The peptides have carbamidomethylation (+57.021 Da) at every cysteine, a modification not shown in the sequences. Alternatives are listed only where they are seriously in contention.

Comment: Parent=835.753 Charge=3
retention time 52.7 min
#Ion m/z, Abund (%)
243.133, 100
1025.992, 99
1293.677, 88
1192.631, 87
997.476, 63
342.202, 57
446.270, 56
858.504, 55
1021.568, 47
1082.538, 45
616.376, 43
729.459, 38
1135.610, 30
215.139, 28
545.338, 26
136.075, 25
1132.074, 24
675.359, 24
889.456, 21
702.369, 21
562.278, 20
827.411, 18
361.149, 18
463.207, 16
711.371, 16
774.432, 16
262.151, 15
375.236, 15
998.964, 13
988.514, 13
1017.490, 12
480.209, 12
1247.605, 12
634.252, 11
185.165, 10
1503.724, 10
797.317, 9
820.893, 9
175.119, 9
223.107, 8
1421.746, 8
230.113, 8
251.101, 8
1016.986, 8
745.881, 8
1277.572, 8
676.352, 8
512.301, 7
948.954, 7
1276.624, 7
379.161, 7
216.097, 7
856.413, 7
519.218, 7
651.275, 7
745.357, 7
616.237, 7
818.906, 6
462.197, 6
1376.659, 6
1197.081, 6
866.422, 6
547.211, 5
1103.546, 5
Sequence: LEVLGPGQAHGAQGSDVDVLVCQR (confidence 99%)
Modifications: only the fixed ones
Formula: C105H173N33O36S
Intensity explained: 44%
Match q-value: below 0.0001
Labelled peaks: 175.119 y1, 215.139 a2, 243.133 b2, 342.202 b3, 463.207 y3, 512.301 b5, 562.278 y4, 675.359 y5, 774.432 y6, 820.893 y15++, 856.413 y16++, 866.422 b18++, 889.456 y7, 948.954 y18++, 988.514 y8, 997.476 y19++, 1016.986 y20-H2O++, 1017.490 y20-NH3++, 1025.992 y20++, 1082.538 y21++, 1103.546 y9, 1132.074 y22++, 1247.605 y11, 1503.724 y14
Apparently also in the isolation window: YSQTGNYELAVALSR [z=2] - 251.101 b2, 262.151 y2, 375.236 y3, 379.161 b3, 446.270 y4, 480.209 b4, 545.338 y5, 616.376 y6, 651.275 b6, 729.459 y7, 858.504 y8, 1021.568 y9, 1135.610 y10, 1192.631 y11, 1293.677 y12, 1421.746 y13

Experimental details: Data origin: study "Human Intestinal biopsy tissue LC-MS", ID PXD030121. Species: Homo sapiens. Proteomic analysis of colon biopsy tissue from ulcerative colitis patients, comparing responders and non-responders to infliximab, and severe versus mild disease without infliximab history. The aim is to identify candidate drug targets and predictors of non-response to infliximab. Experimental condition: material: colon biopsy tissue; clinical group: severe ulcerative colitis; treatment: none (no infliximab history). Enzyme used for proteolysis: trypsin. MS/MS on Orbitrap Exploris 480, fragmentation by HCD.